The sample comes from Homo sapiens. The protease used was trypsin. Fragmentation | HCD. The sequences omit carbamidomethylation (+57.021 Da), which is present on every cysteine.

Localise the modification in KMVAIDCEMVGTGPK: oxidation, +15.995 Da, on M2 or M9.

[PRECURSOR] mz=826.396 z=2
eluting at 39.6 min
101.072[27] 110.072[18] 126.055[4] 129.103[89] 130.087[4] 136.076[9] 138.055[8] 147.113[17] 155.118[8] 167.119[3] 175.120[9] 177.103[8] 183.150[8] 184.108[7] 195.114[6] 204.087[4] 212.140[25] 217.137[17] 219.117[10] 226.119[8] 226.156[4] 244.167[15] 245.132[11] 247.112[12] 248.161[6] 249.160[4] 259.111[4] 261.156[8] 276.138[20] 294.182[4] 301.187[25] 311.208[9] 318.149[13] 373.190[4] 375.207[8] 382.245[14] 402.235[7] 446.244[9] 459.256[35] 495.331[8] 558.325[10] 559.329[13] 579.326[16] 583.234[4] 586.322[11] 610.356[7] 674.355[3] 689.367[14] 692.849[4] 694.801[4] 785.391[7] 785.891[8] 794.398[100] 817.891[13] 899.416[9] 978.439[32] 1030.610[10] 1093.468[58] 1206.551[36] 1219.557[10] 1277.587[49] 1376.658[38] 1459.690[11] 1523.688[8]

What is seen for y10 at 1093.468, y12 at 1277.587 and y13 at 1376.658 fits M2 and does not fit M9. KM(+15.99)VAIDCEMVGTGPK, modified at M2.

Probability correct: 99%
Annotation: y1-H2O (129.103); y1-NH3 (130.087); y1 (147.113); b2-CH4SO (212.140); internal M(+15.99)V-CO (219.117); y2-H2O (226.156); y2 (244.167); internal M(+15.99)V (247.112); b2-NH3 (259.111); b2 (276.138); y3 (301.187); b3-CH4SO (311.208); internal M(+15.99)VA (318.149); b3 (375.207); b4-CH4SO (382.245); y4 (402.235); b4 (446.244); y5 (459.256); b5-CH4SO (495.331); y6 (558.325); b5 (559.329); b6-CH4SO (610.356); b6 (674.355); y7 (689.367); precursor-CH4SO^2+ (794.398); precursor-NH3^2+ (817.891); y9 (978.439); y10 (1093.468); y11 (1206.551); y12 (1277.587); y13 (1376.658); y14-CH4SO (1459.690); y14 (1523.688)